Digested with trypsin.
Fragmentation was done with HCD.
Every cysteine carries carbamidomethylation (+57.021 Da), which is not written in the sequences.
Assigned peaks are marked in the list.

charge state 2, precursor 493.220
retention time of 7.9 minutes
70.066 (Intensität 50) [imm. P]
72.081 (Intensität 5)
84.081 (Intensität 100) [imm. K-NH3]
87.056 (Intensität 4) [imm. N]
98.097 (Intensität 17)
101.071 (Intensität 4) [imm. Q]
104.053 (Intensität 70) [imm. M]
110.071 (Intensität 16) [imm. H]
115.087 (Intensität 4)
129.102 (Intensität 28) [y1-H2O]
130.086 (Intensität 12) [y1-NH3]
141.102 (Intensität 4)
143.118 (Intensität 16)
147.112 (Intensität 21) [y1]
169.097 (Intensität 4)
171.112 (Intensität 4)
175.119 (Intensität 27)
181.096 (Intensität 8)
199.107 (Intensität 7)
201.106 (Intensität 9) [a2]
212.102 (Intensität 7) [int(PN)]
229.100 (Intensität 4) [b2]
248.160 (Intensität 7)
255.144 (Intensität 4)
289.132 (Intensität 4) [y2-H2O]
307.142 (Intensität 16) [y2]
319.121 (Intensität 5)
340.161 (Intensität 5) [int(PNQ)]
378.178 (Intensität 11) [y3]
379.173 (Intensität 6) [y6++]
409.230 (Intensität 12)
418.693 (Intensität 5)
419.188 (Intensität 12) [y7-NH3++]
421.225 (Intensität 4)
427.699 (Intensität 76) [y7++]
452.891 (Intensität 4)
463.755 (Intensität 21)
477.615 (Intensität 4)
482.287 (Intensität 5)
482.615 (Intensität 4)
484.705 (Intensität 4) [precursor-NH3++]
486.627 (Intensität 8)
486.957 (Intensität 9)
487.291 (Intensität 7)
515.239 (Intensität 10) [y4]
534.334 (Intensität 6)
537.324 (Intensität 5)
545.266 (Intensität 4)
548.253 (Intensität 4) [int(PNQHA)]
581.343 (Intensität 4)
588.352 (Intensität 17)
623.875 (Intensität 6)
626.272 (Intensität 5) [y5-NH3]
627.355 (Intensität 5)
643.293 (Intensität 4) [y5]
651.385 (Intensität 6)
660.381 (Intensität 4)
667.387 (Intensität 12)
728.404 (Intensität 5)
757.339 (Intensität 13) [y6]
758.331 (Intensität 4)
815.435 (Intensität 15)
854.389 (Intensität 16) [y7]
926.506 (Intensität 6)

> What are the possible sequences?
MPNQHACK
Estimated confidence: very strong, 99%
Other possibilities: none close

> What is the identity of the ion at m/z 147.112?
m/z 147.112 is identified as y1, representing the last residue (K), charge 1+.

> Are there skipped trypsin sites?
None were missed.